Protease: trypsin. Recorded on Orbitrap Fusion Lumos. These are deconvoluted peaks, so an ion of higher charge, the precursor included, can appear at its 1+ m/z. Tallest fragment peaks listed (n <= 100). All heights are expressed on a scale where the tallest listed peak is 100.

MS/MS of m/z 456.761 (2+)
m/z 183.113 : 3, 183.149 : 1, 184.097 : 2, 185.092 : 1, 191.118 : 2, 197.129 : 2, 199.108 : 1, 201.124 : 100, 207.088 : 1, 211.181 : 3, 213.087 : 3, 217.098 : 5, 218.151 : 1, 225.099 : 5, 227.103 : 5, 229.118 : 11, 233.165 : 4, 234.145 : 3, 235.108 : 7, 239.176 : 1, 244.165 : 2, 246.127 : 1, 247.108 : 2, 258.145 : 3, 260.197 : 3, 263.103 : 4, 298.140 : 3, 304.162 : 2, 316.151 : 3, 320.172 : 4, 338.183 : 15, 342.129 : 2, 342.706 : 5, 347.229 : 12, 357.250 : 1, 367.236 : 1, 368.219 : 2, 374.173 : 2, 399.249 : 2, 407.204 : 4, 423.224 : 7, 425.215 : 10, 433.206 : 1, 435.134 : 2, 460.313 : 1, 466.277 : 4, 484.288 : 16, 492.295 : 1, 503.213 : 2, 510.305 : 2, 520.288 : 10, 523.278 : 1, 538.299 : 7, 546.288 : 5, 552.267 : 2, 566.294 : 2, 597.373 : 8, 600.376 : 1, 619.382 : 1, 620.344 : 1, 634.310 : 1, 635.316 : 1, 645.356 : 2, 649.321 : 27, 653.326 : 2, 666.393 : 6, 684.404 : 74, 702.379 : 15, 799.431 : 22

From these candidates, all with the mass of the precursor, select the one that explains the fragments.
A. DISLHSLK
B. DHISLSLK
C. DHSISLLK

A. b and y ion matches: 11 for A, 7 for B and 5 for C.

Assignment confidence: near certain, 99%
Identified fragments:
* 201.124 = a2
* 684.404 = y6
* 484.288 = y4
* 338.183 = SLH internal
* 347.229 = y3
* 229.118 = b2
* 425.215 = SLHS internal
* 597.373 = y5
* 538.299 = a5
* 666.393 = y6-H2O
* 225.099 = HS internal
* 342.706 = y6^2
* 466.277 = y4-H2O
* 320.172 = SLH-H2O internal
* 298.140 = b3-H2O
* 260.197 = y2
* 316.151 = b3
* 399.249 = y7^2
* 566.294 = b5
* 653.326 = b6
* 635.316 = b6-H2O
* 207.088 = HS-H2O internal